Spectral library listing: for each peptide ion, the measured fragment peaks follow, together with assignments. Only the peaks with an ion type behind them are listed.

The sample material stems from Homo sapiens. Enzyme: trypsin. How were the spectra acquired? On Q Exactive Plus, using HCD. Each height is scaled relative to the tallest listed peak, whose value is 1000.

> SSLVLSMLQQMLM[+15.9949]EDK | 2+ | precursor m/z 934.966
129.102 -- 435 y1-H2O
147.113 -- 248 y1
270.144 -- 1000 b3-H2O
288.156 -- 611 b3
387.225 -- 252 b4
538.216 -- 165 y4
651.304 -- 278 y5
782.341 -- 180 y6
1151.544 -- 170 y9
1369.597 -- 288 y11
1482.708 -- 239 y12
Probability correct: 0.99

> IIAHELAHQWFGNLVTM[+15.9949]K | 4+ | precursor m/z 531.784
101.071 -- 111 imm. Q
110.071 -- 434 imm. H
120.081 -- 895 imm. F
129.102 -- 398 y1-H2O
130.086 -- 188 y1-NH3
147.113 -- 343 y1
159.092 -- 260 imm. W
172.071 -- 115 internal GN
199.180 -- 494 a2
209.103 -- 211 internal AH
227.175 -- 255 b2
230.150 -- 175 y2-CH4SO
249.091 -- 196 internal TM[+15.9949]
294.148 -- 252 y2
331.197 -- 536 y3-CH4SO
395.195 -- 1000 y3
430.265 -- 390 y4-CH4SO
494.265 -- 450 y4
507.280 -- 533 b9²⁺
543.348 -- 104 y5-CH4SO
564.316 -- 133 b5
600.319 -- 211 b10²⁺
673.852 -- 142 b11²⁺
702.362 -- 180 b12²⁺
702.864 -- 197 b12²⁺ iso1
748.439 -- 130 b7
759.386 -- 253 b13²⁺
885.494 -- 132 b8
1013.552 -- 152 b9
Probability correct: 0.99

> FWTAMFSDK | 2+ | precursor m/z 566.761
104.053 -- 87 imm. M
120.081 -- 1000 imm. F
129.102 -- 266 y1-H2O
130.086 -- 86 y1-NH3
147.113 -- 147 y1
159.091 -- 188 imm. W
173.092 -- 63 internal TA
262.138 -- 106 y2
304.132 -- 101 internal TAM
306.160 -- 344 a2
334.154 -- 117 b2
349.171 -- 231 y3
496.239 -- 219 y4
627.279 -- 138 y5
698.316 -- 166 y6
799.364 -- 438 y7
985.442 -- 84 y8
Probability correct: 0.99

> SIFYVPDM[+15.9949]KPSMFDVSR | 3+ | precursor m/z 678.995
120.081 -- 795 imm. F
136.076 -- 532 imm. Y
173.128 -- 933 a2
175.119 -- 158 y1
197.129 -- 93 internal VP
201.123 -- 455 b2
213.087 -- 167 internal PD
276.136 -- 99 internal M[+15.9949]K
283.144 -- 493 internal FY-CO
311.139 -- 369 internal FY
348.192 -- 237 b3
360.122 -- 168 internal PDM[+15.9949]
361.220 -- 163 y3
488.217 -- 136 internal PDM[+15.9949]K
575.289 -- 81 y10-CH4SO²⁺
607.288 -- 134 y10²⁺
681.330 -- 272 y12-CH4SO²⁺
713.328 -- 404 y12²⁺
762.861 -- 73 y13²⁺
938.440 -- 1000 y8
1066.538 -- 90 y9
1361.652 -- 92 y12-CH4SO
Probability correct: 0.99